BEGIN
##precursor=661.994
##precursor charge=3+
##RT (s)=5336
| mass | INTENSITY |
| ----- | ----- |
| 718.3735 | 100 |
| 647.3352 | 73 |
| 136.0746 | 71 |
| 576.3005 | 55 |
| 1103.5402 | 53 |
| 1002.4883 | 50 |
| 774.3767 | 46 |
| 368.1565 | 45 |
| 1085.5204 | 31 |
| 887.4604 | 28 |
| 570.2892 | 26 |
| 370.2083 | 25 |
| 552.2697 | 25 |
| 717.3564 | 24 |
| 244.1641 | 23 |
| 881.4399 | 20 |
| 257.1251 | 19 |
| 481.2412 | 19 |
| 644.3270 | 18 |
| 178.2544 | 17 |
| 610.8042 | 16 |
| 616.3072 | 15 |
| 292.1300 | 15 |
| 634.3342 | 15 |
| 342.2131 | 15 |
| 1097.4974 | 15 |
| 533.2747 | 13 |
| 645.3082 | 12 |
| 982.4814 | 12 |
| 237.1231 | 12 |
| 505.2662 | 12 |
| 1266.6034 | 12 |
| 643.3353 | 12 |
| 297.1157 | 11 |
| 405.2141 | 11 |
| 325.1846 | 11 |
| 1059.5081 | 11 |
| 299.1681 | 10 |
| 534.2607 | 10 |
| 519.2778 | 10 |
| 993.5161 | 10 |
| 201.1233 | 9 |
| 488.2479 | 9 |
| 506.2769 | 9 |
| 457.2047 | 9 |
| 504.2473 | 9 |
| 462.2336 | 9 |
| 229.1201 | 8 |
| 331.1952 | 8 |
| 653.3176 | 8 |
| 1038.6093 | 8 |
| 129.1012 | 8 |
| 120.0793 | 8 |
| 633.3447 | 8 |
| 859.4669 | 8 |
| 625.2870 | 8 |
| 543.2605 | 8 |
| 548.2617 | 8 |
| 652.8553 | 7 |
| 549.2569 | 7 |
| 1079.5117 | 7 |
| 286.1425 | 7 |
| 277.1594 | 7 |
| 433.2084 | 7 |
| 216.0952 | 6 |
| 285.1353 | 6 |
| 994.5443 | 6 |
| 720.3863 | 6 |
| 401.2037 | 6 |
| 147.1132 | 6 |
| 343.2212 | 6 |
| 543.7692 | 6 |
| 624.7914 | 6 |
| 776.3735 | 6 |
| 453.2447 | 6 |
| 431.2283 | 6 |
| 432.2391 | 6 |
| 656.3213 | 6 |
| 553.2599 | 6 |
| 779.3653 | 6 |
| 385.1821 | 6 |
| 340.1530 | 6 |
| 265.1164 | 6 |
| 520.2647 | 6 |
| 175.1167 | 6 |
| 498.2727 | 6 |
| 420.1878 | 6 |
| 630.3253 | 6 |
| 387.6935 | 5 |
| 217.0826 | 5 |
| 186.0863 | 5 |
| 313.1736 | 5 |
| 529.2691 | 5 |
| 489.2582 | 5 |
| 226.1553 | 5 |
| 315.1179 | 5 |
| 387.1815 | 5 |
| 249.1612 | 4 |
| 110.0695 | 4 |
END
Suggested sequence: [Acetyl]-REEIFGLDTYAAGSTSPK [tentative, 55%]
Precursor neutral mass: 1982.960 Da
Explained peaks: imm. F 120.08 | y1-H2O 129.10 | imm. Y 136.07 | y1 147.11 | internal-LD-CO 201.12 | internal-DT 217.08 | y2-H2O 226.16 | internal-LD 229.12 | internal-TY-CO 237.12 | y2 244.16 | internal-TY 265.12 | y3 331.20 | b6++ 387.69 | y4 432.24 | internal-FGLD 433.21 | b3 457.20 | y5 519.28 | b9-H2O++ 543.26 | b9-NH3++ 543.77 | y11++ 549.26 | b9++ 552.27 | b4-NH3 553.26 | b4 570.29 | y6 576.30 | b10-H2O++ 624.79 | b10-NH3++ 625.29 | y7 647.34 | precursor-NH3+++ 656.32 | b5 717.36 | y8 718.37 | b6 774.38 | a7 859.47 | y9 881.44 | b7 887.46 | y10 982.48 | b8 1002.49 | y11-H2O 1079.51 | b9-H2O 1085.52 | y11 1097.50 | b9 1103.54 | b10 1266.60

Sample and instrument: Sample conditions: organism: Saccharomyces cerevisiae. For digestion, trypsin was used. Tandem mass spectra were obtained by HCD.